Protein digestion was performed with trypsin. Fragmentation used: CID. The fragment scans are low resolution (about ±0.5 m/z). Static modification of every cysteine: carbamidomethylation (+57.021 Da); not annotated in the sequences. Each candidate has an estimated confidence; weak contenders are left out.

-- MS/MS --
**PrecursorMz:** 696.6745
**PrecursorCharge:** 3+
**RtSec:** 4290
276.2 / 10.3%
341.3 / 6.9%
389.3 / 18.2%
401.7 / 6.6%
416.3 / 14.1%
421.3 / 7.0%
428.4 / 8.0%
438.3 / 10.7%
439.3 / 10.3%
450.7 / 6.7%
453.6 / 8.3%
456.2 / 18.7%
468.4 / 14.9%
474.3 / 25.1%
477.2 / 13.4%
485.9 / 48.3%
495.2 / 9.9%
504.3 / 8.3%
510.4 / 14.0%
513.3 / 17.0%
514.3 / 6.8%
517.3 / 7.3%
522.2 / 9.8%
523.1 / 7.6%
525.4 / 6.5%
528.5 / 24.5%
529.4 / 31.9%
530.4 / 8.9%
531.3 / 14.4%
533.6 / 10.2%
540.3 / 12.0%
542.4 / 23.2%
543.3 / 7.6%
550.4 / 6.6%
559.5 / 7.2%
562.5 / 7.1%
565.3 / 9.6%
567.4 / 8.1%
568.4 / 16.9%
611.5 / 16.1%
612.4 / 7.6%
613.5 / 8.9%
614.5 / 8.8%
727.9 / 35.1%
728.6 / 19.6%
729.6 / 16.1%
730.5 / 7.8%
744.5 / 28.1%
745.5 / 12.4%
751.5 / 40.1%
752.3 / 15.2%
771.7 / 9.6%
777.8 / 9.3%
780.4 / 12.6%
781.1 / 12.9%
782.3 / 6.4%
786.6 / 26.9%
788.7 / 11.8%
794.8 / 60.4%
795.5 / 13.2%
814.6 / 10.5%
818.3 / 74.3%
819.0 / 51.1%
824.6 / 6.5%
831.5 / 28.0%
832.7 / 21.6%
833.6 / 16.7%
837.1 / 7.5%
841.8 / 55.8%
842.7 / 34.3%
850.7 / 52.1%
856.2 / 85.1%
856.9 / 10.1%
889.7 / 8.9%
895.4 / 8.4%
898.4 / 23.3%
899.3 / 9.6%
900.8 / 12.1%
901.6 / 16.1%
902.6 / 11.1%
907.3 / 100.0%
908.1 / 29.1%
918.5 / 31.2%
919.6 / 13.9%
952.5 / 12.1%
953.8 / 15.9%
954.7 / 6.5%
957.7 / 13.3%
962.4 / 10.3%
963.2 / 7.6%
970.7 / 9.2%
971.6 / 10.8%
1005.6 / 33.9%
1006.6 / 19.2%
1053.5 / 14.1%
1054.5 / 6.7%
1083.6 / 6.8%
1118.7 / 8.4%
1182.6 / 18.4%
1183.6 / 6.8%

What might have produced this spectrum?
1) M[+15.9949]QIQNSHDLSSSNTLQLR, probability 99%

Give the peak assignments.
907.3 [y16^2+]; 850.7 [y15^2+]; 485.9 [b8^2+]; 1005.6 [y9]; 529.4 [y4]; 918.5 [y8]; 744.5 [y6]; 831.5 [y7]; 786.6 [y14^2+]; 542.4 [b9^2+]; 1006.6 [y9 13C]; 389.3 [b3]; 416.3 [y3]; 919.6 [y8 13C]; 957.7 [b17^2+]; 780.4 [b14^2+]; 745.5 [y6 13C]; 952.5 [b8-H2O]; 276.2 [b2]; 530.4 [y4 13C]; 613.5 [y5-NH3]; 1118.7 [y10]; 428.4 [b7^2+]; 837.1 [b15^2+]; 517.3 [b4]; 1083.6 [b9]

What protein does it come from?
UDP-N-acetylenolpyruvoylglucosamine reductase (murB, P61433, Bdellovibrio bacteriovorus), residues 1 to 18.

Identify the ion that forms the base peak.
The m/z 907.3 peak is y16^2+, meaning the last 16 residues (IQNSHDLSSSNTLQLR), charge 2+.